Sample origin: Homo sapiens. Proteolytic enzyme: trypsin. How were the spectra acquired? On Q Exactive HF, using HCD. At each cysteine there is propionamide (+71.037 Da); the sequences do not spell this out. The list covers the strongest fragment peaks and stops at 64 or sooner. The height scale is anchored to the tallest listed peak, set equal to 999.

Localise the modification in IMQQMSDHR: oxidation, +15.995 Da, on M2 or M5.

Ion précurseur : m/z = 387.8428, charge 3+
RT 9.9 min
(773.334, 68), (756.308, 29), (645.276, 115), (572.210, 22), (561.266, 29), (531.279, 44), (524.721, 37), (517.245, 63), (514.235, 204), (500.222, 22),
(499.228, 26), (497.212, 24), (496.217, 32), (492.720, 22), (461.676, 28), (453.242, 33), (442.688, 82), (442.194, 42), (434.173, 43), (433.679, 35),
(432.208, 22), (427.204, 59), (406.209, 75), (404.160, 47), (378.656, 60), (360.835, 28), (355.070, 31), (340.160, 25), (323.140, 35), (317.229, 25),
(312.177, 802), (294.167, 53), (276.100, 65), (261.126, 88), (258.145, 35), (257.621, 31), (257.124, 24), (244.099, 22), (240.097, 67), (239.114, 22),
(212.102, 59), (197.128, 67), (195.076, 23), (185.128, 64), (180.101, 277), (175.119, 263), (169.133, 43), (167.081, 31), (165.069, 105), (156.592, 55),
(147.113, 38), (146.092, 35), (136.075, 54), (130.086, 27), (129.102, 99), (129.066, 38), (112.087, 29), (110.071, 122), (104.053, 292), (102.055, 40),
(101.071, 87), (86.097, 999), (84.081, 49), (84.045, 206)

Site: M2. Peptide: IM[Oxidation]QQMSDHR. The evidence from b2 at 261.126, y5 at 645.276 and y6 at 773.334 fits M2 and not M5.

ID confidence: near certain
Annotated peaks:
175.119	y1
312.177	y2
156.592	y2^2
427.204	y3
514.235	y4
257.621	y4^2
645.276	y5
323.140	y5^2
773.334	y6
524.721	y8^2
261.126	b2
517.245	b4
294.167	y2-H2O
497.212	y4-NH3
756.308	y6-NH3
378.656	y6-NH3^2
442.194	y7-H2O^2
442.688	y7-NH3^2
492.720	y8-CH4SO^2
197.128	b2-CH4SO
453.242	b4-CH4SO
499.228	b4-H2O
257.124	internal-QQ
276.100	internal-M[Oxidation]Q
404.160	internal-M[Oxidation]QQ
84.045	imm Q-NH3
86.097	imm L/I
101.071	imm Q
104.053	imm M
110.071	imm H
112.087	imm R-NH3